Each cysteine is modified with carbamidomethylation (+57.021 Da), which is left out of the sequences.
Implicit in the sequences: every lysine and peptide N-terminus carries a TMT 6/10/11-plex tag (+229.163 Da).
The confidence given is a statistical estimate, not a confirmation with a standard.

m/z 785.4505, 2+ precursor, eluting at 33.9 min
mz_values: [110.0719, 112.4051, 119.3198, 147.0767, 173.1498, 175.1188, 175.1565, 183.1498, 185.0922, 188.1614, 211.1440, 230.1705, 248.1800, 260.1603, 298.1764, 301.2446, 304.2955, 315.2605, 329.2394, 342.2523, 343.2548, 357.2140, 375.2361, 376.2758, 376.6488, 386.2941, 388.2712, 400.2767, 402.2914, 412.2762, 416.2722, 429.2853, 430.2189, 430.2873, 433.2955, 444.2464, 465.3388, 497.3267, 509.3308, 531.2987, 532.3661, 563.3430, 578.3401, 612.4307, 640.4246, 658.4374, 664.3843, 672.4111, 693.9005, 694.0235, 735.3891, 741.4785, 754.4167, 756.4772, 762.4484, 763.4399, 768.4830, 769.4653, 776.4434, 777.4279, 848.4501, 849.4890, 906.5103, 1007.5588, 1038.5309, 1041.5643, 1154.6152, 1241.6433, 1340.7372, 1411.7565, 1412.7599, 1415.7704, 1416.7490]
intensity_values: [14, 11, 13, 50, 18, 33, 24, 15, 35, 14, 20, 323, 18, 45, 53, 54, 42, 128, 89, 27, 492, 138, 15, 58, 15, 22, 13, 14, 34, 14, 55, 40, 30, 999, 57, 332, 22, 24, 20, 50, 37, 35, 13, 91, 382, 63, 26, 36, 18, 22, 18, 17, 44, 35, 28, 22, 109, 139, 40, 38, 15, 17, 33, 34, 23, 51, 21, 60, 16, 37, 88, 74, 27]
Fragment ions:
376.2758	y1 +K
433.2955	y2 +G
532.3661	y3 +V
762.4484	y5 +TE
849.4890	y6 +S
906.5103	y7 +G
1007.5588	y8 +T
1154.6152	y9 +F
1241.6433	y10 +S
329.2394	b1 +V
416.2722	b2 +S
563.3430	b3 +F
664.3843	b4 +T
1038.5309	b8
301.2446	a1
388.2712	a2
776.4434	precursor-H2O++
230.1705	whole tag
Call: VSFTGSTEVGK
ID confidence: 0.90
Not ruled out: n/a
Chemical formula: C64[13C]8H118N14[15N]2O22 | Theoretical neutral mass: 1568.8816 Da | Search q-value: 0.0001 | From protein: Aldehyde dehydrogenase, cytosolic 1 (Aldh1a7, P13601) | Protein positions: 242-252 | Observed mass: 1568.886 Da

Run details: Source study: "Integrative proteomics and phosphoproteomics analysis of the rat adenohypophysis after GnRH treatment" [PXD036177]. Source species: Rattus norvegicus. Experimental condition: material: adenohypophysis; multiplexed conditions: negative control and GnRH (gonadorelin) treated. The digesting enzyme was trypsin. The instrument in this experiment was Q Exactive HF; ions were fragmented by HCD.